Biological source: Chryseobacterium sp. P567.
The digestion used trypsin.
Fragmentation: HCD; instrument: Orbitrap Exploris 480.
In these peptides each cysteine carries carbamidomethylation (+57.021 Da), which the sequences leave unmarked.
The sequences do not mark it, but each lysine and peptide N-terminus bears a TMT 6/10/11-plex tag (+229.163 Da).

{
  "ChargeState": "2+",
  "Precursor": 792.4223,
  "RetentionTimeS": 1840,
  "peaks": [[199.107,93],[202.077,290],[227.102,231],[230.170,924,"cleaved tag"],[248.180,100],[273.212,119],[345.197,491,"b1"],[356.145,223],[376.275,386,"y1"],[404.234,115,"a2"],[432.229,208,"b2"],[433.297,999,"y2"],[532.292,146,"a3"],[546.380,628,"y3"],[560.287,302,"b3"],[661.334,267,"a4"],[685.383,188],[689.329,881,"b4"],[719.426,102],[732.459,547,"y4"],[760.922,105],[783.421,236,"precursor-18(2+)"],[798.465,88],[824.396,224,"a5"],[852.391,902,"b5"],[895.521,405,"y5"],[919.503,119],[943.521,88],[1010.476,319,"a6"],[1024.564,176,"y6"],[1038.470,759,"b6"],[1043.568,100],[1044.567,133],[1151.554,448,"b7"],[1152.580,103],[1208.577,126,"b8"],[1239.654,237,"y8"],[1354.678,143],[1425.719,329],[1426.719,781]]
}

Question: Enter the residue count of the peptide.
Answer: Number of residues: 9.

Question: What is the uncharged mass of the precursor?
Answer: 1582.830 Da, the result of (m/z minus 1.00728) times 2.

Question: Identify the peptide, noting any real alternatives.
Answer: DSQEYWIGK - 0.90